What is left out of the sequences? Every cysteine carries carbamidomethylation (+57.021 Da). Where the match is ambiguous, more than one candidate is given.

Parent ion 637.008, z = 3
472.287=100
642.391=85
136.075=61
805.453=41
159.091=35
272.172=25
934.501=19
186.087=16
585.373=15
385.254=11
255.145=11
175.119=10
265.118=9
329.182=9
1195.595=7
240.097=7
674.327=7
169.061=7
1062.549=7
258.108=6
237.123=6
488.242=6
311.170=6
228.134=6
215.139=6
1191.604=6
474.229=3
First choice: GGITYLLEQEYGISLPR
Est. probability: 99%
Lower-ranked matches: none close
Theoretical neutral mass: 1907.9993 Da; Protein match: 2-isopropylmalate synthase (leuA, Q88P28); Location: 386-402; Measured neutral mass: 1908.002 Da
Peak annotations:
472.287=100 <y4>
642.391=85 <y6>
136.075=61 <imm(Y)>
805.453=41 <y7>
159.091=35 <n/a>
272.172=25 <y2>
934.501=19 <y8>
186.087=16 <n/a>
585.373=15 <y5>
385.254=11 <y3>
255.145=11 <y2-NH3>
175.119=10 <y1>
265.118=9 <internal-TY>
329.182=9 <b4>
1195.595=7 <n/a>
240.097=7 <internal-EQ-H2O>
674.327=7 <n/a>
169.061=7 <n/a>
1062.549=7 <y9>
258.108=6 <internal-EQ>
237.123=6 <internal-TY-CO>
488.242=6 <n/a>
311.170=6 <b4-H2O>
228.134=6 <b3>
215.139=6 <internal-IT>
1191.604=6 <y10>
474.229=3 <b5-H2O>

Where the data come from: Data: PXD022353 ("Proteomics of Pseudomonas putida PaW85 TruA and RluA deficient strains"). The sample material stems from Pseudomonas putida KT2440. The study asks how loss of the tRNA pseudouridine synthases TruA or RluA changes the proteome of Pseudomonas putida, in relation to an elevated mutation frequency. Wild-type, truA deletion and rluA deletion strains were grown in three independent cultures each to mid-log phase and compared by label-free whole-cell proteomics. The sample: strain: PaW85 (KT2440 isogenic); material: whole cells; genotype: truA deletion; medium: M9 glucose + casamino acids; time: mid-log phase. Digestion of the proteins employed trypsin. Analysis was carried out on LTQ Orbitrap XL.